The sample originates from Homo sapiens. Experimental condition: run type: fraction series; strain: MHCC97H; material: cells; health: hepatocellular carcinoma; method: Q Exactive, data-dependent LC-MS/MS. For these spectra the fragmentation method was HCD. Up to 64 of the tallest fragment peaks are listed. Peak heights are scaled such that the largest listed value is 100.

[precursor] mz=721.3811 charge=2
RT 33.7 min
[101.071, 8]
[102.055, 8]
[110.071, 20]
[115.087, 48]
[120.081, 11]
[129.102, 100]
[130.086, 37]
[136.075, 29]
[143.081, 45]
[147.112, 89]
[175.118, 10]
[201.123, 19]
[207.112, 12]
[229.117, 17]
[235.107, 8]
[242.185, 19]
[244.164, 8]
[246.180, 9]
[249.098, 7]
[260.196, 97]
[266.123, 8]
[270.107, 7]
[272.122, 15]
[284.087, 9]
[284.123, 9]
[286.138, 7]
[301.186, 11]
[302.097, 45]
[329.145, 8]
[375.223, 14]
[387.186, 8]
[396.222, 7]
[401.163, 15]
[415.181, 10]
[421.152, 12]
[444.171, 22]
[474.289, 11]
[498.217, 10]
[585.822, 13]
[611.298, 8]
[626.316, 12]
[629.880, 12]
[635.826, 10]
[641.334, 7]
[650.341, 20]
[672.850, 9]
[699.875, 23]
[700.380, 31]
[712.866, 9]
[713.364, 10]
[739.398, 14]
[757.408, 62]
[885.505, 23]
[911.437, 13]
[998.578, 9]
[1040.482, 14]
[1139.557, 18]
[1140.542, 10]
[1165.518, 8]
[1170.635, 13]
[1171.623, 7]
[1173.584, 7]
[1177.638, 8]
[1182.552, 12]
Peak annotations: {"imm(E)": 102.055, "a(1)": 115.087, "y(1)-H2O": 129.102, "y(1)-NH3": 130.086, "b(1)": 143.081, "y(1)": 147.112, "int(DL-CO)": 201.123, "int(DL)": 229.117, "y(2)-H2O": 242.185, "y(2)": 260.196, "b(2)": 272.122, "int(EGD-H2O)": 284.087, "int(GPE)": 284.123, "int(GDL)": 286.138, "int(EGD)": 302.097, "b(3)": 329.145, "y(3)": 375.223, "int(EGDL)": 415.181, "b(4)": 444.171, "y(4)": 474.289, "y(11)++": 585.822, "y(12)-H2O++": 641.334, "y(12)++": 650.341, "y(6)": 700.380, "parent-NH3++": 712.866, "parent-NH3++ iso1": 713.364, "y(7)-H2O": 739.398, "y(7)": 757.408, "y(8)": 885.505, "y(9)": 998.578, "y(11)": 1170.635, "b(11)": 1182.552}
Potential peptides:
1. [Carbamyl]-VEGDLKGPEVDLK	50%
2. [Carbamyl]-VEGDLKGPEVDIK	50%
These differ only by I and L, which have the same mass.